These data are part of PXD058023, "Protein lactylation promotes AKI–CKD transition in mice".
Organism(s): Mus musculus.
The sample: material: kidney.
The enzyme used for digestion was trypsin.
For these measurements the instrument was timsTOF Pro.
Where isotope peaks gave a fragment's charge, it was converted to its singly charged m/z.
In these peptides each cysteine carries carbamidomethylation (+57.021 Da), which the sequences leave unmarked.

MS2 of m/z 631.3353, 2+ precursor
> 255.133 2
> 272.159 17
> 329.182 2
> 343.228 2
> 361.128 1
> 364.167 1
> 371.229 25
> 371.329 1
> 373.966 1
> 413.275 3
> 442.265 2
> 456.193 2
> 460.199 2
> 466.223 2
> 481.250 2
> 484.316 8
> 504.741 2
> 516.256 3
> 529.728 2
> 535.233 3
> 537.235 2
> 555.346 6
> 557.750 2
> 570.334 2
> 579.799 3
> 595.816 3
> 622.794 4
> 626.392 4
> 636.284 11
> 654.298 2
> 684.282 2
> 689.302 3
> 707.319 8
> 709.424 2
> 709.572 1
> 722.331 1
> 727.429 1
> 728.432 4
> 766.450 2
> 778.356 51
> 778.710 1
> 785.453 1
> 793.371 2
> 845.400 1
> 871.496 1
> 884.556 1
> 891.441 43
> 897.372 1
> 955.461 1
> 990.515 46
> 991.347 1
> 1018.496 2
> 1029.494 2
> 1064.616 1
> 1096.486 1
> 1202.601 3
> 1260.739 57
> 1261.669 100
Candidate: AK[Lactyl]VIAATGSDEK, probable
PTMs: lactylation on K2; Formula: C53H92N14O21; Calculated monoisotopic mass: 1260.6561 Da; Explained intensity: 73%; Cleavages seen: 8 of 11; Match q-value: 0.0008; Protein's organism: Mus musculus; Precursor neutral mass: 1260.656 Da
Labelled peaks:
y5+: 535.233
y6+: 636.284
y7+: 707.319
y8+: 778.356
y9+: 891.441
y10+: 990.515
y11++: 595.816
b2+: 272.159
b3+: 371.229
b4+: 484.316
b5+: 555.346
b6+: 626.392
b7+: 727.429
b9+: 871.496
y4-H2O+: 460.199
y7-H2O+: 689.302
b2-NH3+: 255.133
b7-H2O+: 709.424
b8-H2O+: 766.450
a3+: 343.228
precursor+: 1261.669
int K[Lactyl]VI: 413.275